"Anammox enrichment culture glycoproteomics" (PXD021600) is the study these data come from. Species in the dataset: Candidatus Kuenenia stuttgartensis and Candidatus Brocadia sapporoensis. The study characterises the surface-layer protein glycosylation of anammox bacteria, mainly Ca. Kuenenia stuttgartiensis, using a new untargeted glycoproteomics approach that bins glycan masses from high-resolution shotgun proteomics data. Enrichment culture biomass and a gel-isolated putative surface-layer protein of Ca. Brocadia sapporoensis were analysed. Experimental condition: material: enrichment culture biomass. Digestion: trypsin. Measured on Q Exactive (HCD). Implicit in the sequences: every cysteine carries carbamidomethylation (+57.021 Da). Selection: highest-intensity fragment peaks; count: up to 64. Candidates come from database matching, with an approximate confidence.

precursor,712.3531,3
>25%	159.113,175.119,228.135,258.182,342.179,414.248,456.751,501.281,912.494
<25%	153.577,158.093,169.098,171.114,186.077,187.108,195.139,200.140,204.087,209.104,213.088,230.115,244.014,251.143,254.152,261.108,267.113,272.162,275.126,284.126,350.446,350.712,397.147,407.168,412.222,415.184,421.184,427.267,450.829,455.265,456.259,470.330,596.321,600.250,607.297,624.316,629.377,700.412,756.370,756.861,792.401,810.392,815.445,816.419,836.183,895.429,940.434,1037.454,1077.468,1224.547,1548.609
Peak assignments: y1 175.119, y5 501.281, y5++ 251.143, y6 629.377, y7 700.412, y7++ 350.712, y8 815.445, y9 912.494, y9++ 456.751, y15++ 756.370, b2 187.108, b6 624.316, b8 792.401, y1-NH3 158.093, b2-H2O 169.098, a2 159.113, a6 596.321, TGA internal 230.115, PN[+0.9840]A internal 284.126, PN[+0.9840]AK internal 412.222, PAMAND internal 600.250
First choice: SVTQAHPAMANDPN[+0.9840]AKPTGAR, 90%
PTMs: deamidation on N14 | Formula: C88H143N29O31S | Monoisotopic mass: 2134.0226 Da | Precursor mass error: +7.0 ppm | Backbone bonds with an ion: 9 of 20